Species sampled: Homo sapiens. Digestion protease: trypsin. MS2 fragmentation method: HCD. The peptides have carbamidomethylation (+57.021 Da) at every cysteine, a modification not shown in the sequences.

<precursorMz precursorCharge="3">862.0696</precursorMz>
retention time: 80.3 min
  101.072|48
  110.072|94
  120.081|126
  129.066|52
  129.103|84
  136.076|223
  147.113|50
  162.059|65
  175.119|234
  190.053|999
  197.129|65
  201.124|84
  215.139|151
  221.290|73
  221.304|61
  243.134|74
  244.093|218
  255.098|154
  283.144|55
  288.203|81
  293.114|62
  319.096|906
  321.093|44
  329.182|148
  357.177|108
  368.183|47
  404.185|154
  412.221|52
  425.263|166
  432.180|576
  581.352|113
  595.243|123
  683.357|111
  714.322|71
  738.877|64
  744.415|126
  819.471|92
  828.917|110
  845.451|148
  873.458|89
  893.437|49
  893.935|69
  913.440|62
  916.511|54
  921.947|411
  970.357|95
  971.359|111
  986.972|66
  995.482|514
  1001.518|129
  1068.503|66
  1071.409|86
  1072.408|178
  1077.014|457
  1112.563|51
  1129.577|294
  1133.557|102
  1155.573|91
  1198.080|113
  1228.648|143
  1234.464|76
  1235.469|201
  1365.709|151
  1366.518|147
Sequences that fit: {"(ac)-M(ox)ELYFGEYQHVQQEYGVHLR": 0.99}
Modified residues: acetylation on the N-terminus and oxidation on M1
Calculated mass: 2583.1853 Da
Cleavages seen: 17 of 19
Protein match: Cingulin-like protein 1 (CGNL1, Q0VF96)
Assigned peaks: {"Q immonium": 101.072, "H immonium": 110.072, "F immonium": 120.081, "Y immonium": 136.076, "a1+": 162.059, "y1+": 175.119, "b1+": 190.053, "EL-CO internal": 215.139, "EL internal": 243.134, "b2-CH4SO+": 255.098, "y2+": 288.203, "EY internal": 293.114, "b2+": 319.096, "b3-CH4SO+": 368.183, "a3+": 404.185, "y3+": 425.263, "b3+": 432.180, "y5+": 581.352, "b4+": 595.243, "y11++": 683.357, "y12-NH3++": 738.877, "y6+": 744.415, "y13++": 828.917, "y7+": 873.458, "y14++": 893.437, "y14++ isotope": 893.935, "y15-NH3++": 913.440, "y15++": 921.947, "y16-NH3++": 986.972, "y16++": 995.482, "y8+": 1001.518, "y17-NH3++": 1068.503, "y17++": 1077.014, "y9+": 1129.577, "y18++": 1133.557, "y19++": 1198.080, "y10+": 1228.648, "y11+": 1365.709}